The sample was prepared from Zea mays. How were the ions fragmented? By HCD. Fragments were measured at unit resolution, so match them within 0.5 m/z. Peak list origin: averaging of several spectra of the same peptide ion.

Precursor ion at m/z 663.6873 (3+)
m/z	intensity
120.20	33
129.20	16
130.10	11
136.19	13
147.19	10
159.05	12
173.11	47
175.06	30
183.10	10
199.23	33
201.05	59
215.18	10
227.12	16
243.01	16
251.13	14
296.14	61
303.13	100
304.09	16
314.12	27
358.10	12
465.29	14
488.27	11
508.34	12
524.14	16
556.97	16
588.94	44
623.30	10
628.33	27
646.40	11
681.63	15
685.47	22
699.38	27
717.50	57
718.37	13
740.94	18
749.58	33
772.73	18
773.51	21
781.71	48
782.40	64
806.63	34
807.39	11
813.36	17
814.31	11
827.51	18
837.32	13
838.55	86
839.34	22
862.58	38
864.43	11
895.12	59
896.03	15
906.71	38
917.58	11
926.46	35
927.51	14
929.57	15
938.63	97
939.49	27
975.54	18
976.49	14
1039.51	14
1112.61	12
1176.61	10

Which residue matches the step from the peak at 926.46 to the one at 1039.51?
The observed gap, 113.05, agrees with the residue mass of leucine or isoleucine (L/I), 113.08.

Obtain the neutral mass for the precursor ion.
Take the m/z, subtract 1.00728, multiply what remains by 3, and you get 1988.040 Da.

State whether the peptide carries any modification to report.
Yes. Modification list: oxidation on M13.

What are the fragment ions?
120.20 (imm(F)) | 173.11 (a2) | 175.06 (y1) | 183.10 (b2-H2O) | 201.05 (b2) | 296.14 (b3-H2O) | 303.13 (y2) | 314.12 (b3) | 588.94 (y9 2+ or b11 2+) | 646.40 (y10 2+) | 717.50 (y12 2+) | 781.71 (y13 2+) | 813.36 (y6 or b8) | 838.55 (y14 2+) | 895.12 (y15 2+) | 926.46 (y7) | 927.51 (y7 M+1) | 929.57 (y16-H2O 2+) | 938.63 (y16 2+) | 1039.51 (y8) | 1176.61 (b11 or y9)

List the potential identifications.
ISLIEAADHILTM(+15.99)FDKR (secure, 99%)